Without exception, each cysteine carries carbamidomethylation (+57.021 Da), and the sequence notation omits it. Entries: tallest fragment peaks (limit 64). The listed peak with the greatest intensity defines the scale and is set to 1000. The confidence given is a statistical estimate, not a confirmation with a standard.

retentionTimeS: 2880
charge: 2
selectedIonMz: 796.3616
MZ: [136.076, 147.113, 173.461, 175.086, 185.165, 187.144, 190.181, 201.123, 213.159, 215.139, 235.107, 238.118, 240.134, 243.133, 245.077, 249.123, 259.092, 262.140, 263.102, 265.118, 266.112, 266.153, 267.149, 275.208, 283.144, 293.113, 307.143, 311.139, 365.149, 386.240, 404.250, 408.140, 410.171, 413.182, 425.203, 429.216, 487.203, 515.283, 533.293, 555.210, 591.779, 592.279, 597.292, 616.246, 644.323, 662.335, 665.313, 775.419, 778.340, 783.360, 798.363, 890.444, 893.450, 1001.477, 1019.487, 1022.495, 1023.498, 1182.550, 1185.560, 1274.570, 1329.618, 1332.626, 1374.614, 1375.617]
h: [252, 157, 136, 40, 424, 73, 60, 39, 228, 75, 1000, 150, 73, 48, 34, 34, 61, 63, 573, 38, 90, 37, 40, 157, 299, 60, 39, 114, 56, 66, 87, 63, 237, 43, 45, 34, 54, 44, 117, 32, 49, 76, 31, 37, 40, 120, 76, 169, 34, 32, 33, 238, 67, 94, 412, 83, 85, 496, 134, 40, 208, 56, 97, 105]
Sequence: DFFYEDLEEEKK (confidence 0.99)
Formula: C73H102N14O26
Calculated monoisotopic mass: 1590.7090 Da
Mass error: -0.2 ppm
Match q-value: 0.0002
Observed mass: 1590.709 Da
Residues the ladder does not order: D1-F2
What each peak is:
- imm Y, 136.076
- y(1), 147.113
- internal-LE-CO, 215.139
- a(2), 235.107
- internal-LE, 243.133
- internal-ED, 245.077
- internal-EE, 259.092
- b(2), 263.102
- internal-YE-CO, 265.118
- y(2), 275.208
- internal-FY-CO, 283.144
- internal-YE, 293.113
- internal-FY, 311.139
- y(3)-H2O, 386.240
- y(3), 404.250
- internal-YED, 408.140
- b(3), 410.171
- internal-EDLE, 487.203
- y(4)-H2O, 515.283
- y(4), 533.293
- internal-FYED, 555.210
- y(9)++, 591.779
- y(5)-H2O, 644.323
- y(5), 662.335
- y(10)++, 665.313
- y(6), 775.419
- y(7), 890.444
- y(8)-H2O, 1001.477
- y(8), 1019.487
- y(9), 1182.550
- y(10), 1329.618

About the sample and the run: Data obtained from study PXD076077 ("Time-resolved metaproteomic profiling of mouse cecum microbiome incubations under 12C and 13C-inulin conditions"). Cleaved with trypsin. Instrument: Orbitrap Fusion, HCD.